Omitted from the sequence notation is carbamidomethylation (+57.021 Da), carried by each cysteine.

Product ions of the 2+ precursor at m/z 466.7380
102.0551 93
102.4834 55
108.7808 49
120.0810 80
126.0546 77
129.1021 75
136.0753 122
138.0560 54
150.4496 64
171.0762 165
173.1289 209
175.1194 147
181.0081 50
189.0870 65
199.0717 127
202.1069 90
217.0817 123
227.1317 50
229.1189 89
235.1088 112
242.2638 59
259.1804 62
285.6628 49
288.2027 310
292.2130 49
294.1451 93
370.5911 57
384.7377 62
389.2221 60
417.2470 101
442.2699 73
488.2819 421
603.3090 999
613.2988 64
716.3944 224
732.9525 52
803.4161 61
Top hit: ESIDAEIR (99%)
Modified residues: none
Calculated monoisotopic mass: 931.4611 Da
Mass error: +0.4 ppm
Matched intensity: 58%
Source protein: vesicle-fusing ATPase (BV898_04804, A0A1W0X1R1)
Taxon: Hypsibius exemplaris
Observed mass: 931.461 Da
Order not fixed by the main ion series: E1-S2
Fragment ions:
175.12	y1
288.20	y2
417.25	y3
488.28	y4
603.31	y5
716.39	y6
217.08	b2
199.07	b2-H2O
102.06	a1
189.09	a2
229.12	internal ID

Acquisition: Species in the dataset: Ramazzottius varieornatus and Hypsibius exemplaris. Recorded for this sample: material: storage cells; treatment: starved 48 h. Digestion enzyme: trypsin. MS/MS on Orbitrap Exploris 480, fragmentation by HCD.